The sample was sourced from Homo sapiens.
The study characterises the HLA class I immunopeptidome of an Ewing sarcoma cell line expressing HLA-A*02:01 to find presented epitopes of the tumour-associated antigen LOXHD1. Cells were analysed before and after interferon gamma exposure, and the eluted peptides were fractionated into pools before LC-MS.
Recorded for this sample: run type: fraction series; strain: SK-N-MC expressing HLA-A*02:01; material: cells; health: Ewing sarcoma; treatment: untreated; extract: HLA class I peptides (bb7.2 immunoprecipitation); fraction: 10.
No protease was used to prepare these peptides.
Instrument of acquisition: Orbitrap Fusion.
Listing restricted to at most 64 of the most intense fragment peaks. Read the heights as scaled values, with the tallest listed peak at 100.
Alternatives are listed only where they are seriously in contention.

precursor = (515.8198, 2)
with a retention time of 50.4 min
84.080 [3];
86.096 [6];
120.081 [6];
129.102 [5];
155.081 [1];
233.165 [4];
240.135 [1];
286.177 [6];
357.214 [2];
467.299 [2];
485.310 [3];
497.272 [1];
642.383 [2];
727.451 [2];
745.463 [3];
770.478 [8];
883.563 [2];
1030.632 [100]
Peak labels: 286.177 y3, 642.383 y6, 770.478 y7, 883.563 y8, 745.463 b6, 727.451 b6-H2O, 233.165 a2, 1030.632 precursor, 357.214 EKV internal, 485.310 KEKV internal, 84.080 imm K-NH3, 86.096 imm L/I, 120.081 imm F
Peptide call: FLKEKVPGI (confidence 99%)
Molecular formula: C50H83N11O12 | Monoisotopic mass: 1029.6223 Da | Error: +2.7 ppm | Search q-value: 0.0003 | Source protein: Threonylcarbamoyladenosine tRNA methylthiotransferase (CDKAL1, Q5VV42) | Residues: 348-356 | Species: Homo sapiens | Neutral mass: 1029.625 Da | Order not shown by the fragments: E4-V6, P7-I9